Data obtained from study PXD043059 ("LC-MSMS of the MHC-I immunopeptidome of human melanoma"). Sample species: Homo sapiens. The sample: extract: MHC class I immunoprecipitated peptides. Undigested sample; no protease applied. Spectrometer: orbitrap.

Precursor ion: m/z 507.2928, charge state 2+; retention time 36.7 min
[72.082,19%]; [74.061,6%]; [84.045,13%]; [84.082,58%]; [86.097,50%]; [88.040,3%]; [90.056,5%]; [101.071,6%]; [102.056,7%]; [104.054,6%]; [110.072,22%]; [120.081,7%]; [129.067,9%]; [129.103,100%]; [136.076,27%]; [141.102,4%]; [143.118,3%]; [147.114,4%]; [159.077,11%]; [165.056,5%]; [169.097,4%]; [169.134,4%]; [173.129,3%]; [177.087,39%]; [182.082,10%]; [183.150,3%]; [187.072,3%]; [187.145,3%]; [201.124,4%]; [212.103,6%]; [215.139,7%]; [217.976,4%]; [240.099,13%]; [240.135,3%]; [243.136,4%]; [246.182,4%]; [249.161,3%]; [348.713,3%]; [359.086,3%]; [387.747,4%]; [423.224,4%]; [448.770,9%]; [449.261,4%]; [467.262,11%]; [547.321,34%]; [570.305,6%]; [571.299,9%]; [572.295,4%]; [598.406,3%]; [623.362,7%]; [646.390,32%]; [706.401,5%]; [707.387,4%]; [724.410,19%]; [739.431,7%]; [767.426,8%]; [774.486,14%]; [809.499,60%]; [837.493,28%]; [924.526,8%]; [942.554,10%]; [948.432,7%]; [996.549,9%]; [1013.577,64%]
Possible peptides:
- [-17.0265]-QQKVRTISA | 0.99
Mods: cyclisation to pyroglutamate on the N-terminus
Error: +4.4 ppm
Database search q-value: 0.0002
Protein: Splicing factor 3B subunit 1 (SF3B1, O75533)
Measured neutral mass: 1012.571 Da
Labelled peaks:
72.082  imm. V
74.061  imm. T
84.045  a1
84.082  imm. K-NH3
86.097  imm. L/I
90.056  y1
101.071  imm. Q
159.077  y2-H2O
177.087  y2
212.103  a2
240.099  b2
387.747  y7^2+
467.262  b4
547.321  y5
623.362  b5
646.390  y6
706.401  b6-H2O
707.387  b6-NH3
724.410  b6
774.486  y7
809.499  a7
837.493  b7
924.526  b8
1013.577  parent